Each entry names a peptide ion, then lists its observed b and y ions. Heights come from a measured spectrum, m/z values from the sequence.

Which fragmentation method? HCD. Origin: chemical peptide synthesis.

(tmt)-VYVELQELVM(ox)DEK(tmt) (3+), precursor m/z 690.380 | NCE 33
376.276 32 y1
384.194 5 y4^2
492.302 11 b2
505.318 37 y2
591.370 13 b3
620.345 40 y3
720.413 100 b4
767.381 40 y4
833.497 50 b5
866.449 20 y5
961.556 19 b6
979.533 4 y6
1090.598 44 b7
1203.682 12 b8

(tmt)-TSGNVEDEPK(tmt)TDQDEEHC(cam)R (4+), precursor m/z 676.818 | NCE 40
175.119 8 y1
236.608 5 y3^2
331.218 6 b1
335.150 8 y2
418.250 10 b2
472.209 16 y3
475.271 26 b3
548.593 2 y11^3
589.314 100 b4
601.251 10 y4
688.383 24 b5
730.294 18 y5
758.406 2 b10^2
773.859 4 y10^2
817.425 7 b6
822.386 30 y11^2
845.321 11 y6
866.444 2 b12^2
886.907 6 y12^2
932.452 17 b7
944.421 8 y13^2
973.379 12 y7
1008.942 4 y14^2
1061.495 4 b8
1088.406 4 y8
1158.548 2 b9
1189.454 5 y9

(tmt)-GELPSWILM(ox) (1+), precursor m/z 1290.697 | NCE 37
166.053 3 y1
279.137 3 y2
287.192 7 b1
416.234 100 b2
529.318 75 b3
626.371 12 b4
713.403 46 b5
899.482 41 b6
1012.567 26 b7
1125.651 6 b8

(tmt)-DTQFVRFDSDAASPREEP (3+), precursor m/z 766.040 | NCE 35
116.071 16 y1
345.197 21 b1
488.774 21 b6^2
574.303 26 b3
619.822 84 b8^2
627.310 16 y5
714.342 11 y6
720.852 100 b10^2
721.372 84 b4
756.370 21 b11^2
785.379 16 y7
791.889 21 b12^2
820.440 16 b5
835.405 32 b13^2
856.416 63 y8
971.443 5 y9
976.461 21 y17^2
1058.475 37 y10
1173.502 5 y11
1320.570 5 y12

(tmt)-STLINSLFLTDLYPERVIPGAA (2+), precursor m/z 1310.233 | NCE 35
218.114 2 y3
315.166 21 y4
317.202 20 b1
418.250 47 b2
428.250 4 y5
531.334 83 b3
644.418 58 b4
683.420 19 y7
758.461 39 b5
812.462 2 y8
845.493 39 b6
909.515 36 y9
958.577 37 b7
1047.078 21 b16^2
1072.579 18 y10
1096.612 23 b17^2
1105.646 36 b8
1153.154 39 b18^2
1185.663 100 y11
1201.680 2 b19^2
1218.729 20 b9
1230.191 4 b20^2
1265.710 6 b21^2
1300.690 16 y12
1319.777 7 b10
1401.737 24 y13
1434.804 27 b11
1514.821 19 y14
1547.888 9 b12
1661.890 22 y15
1710.952 6 b13
1774.974 7 y16
1862.006 7 y17
1976.049 10 y18

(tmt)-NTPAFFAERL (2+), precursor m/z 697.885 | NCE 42
132.102 5 y1
288.203 41 y2
318.179 1 y5^2
344.213 100 b1
445.261 63 b2
488.283 7 y4
542.314 2 b3
613.351 79 b4
632.338 7 b9^2
635.351 11 y5
760.419 70 b5
782.420 5 y6
853.457 4 y7
907.488 20 b6
950.509 31 y8
978.525 7 b7
1051.557 5 y9
1107.567 8 b8

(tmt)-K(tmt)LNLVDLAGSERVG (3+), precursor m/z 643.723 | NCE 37
175.108 4 y2
294.218 14 b1^2
331.209 13 y3
350.760 11 b2^2
407.781 76 b3^2
460.251 2 y4
464.323 38 b4^2
513.857 21 b5^2
547.283 3 y5
571.371 100 b6^2
587.428 7 b1
604.305 18 y6
627.913 16 b7^2
663.431 18 b8^2
675.342 19 y7
691.942 10 b9^2
700.512 2 b2
735.458 5 b10^2
788.426 39 y8
799.980 3 b11^2
814.555 8 b3
903.453 27 y9
927.639 3 b4
1002.521 10 y10
1115.605 5 y11
1141.734 2 b6
1229.648 3 y12
1342.733 3 y13

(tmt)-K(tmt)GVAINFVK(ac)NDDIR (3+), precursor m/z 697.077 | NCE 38
175.119 25 y1
288.203 100 y2
294.218 3 b1^2
322.728 9 b2^2
372.263 34 b3^2
403.230 16 y3
407.781 56 b4^2
464.323 24 b5^2
518.257 6 y4
521.345 71 b6^2
587.428 4 b1
594.879 41 b7^2
632.300 8 y5
644.413 17 b8^2
729.466 6 b9^2
743.518 6 b3
802.405 18 y6
814.555 9 b4
844.001 3 b11^2
901.474 15 y7
927.639 5 b5
958.056 3 b13^2
1041.682 5 b6
1048.542 6 y8
1162.585 8 y9
1188.750 2 b7
1275.669 2 y10
1287.819 1 b8
1346.706 3 y11
1502.796 1 y13

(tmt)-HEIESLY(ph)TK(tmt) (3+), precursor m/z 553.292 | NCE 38
184.118 1 b1^2
248.639 22 b2^2
305.182 21 b3^2
367.229 32 b1
369.703 32 b4^2
376.276 57 y1
413.219 31 b5^2
417.222 17 y4^2
477.323 100 y2
496.272 86 b2
609.356 31 b3
720.353 84 y3
738.398 32 b4
825.430 22 b5
833.437 9 y4
920.469 11 y5
938.514 3 b6